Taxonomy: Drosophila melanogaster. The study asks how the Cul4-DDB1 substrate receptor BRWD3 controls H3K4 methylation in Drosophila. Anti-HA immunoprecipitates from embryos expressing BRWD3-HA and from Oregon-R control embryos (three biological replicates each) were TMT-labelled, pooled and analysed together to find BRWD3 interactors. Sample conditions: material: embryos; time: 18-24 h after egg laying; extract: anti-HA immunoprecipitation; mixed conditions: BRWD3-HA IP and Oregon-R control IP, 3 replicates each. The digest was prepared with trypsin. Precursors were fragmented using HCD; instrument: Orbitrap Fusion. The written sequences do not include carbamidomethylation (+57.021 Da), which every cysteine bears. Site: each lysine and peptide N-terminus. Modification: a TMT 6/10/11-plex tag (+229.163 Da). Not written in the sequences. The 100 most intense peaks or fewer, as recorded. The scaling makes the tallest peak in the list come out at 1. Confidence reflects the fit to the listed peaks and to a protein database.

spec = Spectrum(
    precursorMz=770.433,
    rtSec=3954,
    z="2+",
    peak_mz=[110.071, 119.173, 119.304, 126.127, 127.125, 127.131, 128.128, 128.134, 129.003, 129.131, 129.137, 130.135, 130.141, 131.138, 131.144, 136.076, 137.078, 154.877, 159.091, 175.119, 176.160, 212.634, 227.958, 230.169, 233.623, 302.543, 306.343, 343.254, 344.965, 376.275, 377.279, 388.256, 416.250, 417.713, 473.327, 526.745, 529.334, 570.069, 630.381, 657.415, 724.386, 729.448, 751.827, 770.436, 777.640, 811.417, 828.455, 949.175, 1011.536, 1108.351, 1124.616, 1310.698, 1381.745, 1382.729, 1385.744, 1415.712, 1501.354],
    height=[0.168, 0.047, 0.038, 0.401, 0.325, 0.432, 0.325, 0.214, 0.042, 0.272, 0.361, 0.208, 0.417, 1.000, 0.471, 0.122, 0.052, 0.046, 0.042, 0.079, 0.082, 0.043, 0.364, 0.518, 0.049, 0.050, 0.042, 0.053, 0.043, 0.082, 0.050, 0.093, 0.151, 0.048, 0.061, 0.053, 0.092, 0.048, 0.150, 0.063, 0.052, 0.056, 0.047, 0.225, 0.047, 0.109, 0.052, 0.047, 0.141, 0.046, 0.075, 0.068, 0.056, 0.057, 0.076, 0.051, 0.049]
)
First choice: WITVSSTCK [almost certain, 99%]
PTMs: only the fixed ones; Elemental formula: C63[13C]8H116N14[15N]2O19S; Calculated monoisotopic mass: 1538.8532 Da; Explained intensity: 74%; Bonds covered: 6 of 8; From protein: Bent, isoform F (bt, D1YSG0); Protein positions: 7491-7499; Precursor neutral mass: 1538.851 Da
Assigned peaks: [(131.14, "reporter ion"), (230.17, "intact tag"), (131.14, "reporter ion"), (127.13, "reporter ion"), (130.14, "reporter ion"), (126.13, "reporter ion"), (129.14, "reporter ion"), (127.13, "reporter ion"), (128.13, "reporter ion"), (129.13, "reporter ion"), (770.44, "precursor++"), (128.13, "reporter ion"), (130.14, "reporter ion"), (416.25, "b1"), (630.38, "b3"), (1011.54, "y7"), (811.42, "y5"), (388.26, "a1"), (529.33, "b2"), (376.28, "y1"), (1124.62, "y8"), (729.45, "b4"), (724.39, "y4"), (159.09, "immonium W")]